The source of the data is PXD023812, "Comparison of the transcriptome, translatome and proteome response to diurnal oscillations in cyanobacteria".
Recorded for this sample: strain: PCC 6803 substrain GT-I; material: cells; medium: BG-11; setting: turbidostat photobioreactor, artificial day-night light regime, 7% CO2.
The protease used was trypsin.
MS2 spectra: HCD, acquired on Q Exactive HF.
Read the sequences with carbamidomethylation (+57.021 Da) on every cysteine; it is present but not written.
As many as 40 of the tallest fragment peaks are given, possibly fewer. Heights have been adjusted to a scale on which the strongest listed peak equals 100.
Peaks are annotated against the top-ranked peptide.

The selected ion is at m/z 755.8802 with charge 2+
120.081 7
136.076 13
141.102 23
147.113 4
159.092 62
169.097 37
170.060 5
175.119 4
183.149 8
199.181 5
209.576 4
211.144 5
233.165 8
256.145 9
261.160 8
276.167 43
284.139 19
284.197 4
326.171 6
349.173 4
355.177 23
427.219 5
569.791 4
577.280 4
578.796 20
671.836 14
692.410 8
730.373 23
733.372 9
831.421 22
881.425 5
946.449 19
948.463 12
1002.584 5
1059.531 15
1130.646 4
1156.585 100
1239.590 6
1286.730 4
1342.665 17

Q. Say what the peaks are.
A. 175.119 y1+ | 276.167 y2+ | 730.373 y6+ | 831.421 y7+ | 946.449 y8+ | 1059.531 y9+ | 1156.585 y10+ | 578.796 y10++ | 1342.665 y11+ | 671.836 y11++ | 169.097 b2+ | 355.177 b3+ | 569.791 y10-H2O++ | 141.102 a2+ | 183.149 int. PL-CO | 211.144 int. PL | 256.145 int. PW-CO | 284.139 int. PW | 326.171 int. PLD | 427.219 int. PLDT | 159.092 Imm-W

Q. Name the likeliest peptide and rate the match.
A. APWPLDTPIEDTR (99%)

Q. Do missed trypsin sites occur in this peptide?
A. Zero missed sites.

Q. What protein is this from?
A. Sll1130 protein (sll1130, P73488), residues 55 to 67.